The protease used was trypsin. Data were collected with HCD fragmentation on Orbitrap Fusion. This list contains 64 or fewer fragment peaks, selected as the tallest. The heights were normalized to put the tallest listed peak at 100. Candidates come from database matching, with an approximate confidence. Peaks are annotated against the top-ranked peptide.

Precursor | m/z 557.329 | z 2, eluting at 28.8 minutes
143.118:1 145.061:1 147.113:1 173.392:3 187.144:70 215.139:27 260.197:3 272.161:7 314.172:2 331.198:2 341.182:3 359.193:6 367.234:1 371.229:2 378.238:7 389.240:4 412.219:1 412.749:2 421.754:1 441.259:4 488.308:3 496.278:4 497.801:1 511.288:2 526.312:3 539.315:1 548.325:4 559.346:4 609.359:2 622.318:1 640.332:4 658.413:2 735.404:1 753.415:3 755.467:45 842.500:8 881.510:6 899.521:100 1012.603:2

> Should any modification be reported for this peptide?
No, none.

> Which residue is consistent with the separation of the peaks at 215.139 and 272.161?
Spacing 57.022 -> glycine (G), residue mass 57.021.

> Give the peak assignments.
- 147.113: y1
- 260.197: y2
- 389.240: y3
- 488.308: y4
- 559.346: y5
- 658.413: y6
- 755.467: y7
- 378.238: y7(2+)
- 842.500: y8
- 421.754: y8(2+)
- 899.521: y9
- 1012.603: y10
- 215.139: b2
- 272.161: b3
- 359.193: b4
- 371.229: y3-H2O
- 412.749: y8-H2O(2+)
- 881.510: y9-H2O
- 441.259: y9-H2O(2+)
- 497.801: y10-H2O(2+)
- 341.182: b4-H2O
- 187.144: a2
- 331.198: a4
- 548.325: precursor-H2O(2+)
- 145.061: GS internal
- 367.234: PVAV internal
- 496.278: PVAVE internal
- 609.359: PVAVEI internal

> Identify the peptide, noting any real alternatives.
TLGSPVAVEIK
Confidence: 0.99

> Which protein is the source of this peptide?
Chorismate synthase (aroC, A0A0D8FU65), residues 68 to 78.

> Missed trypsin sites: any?
None present.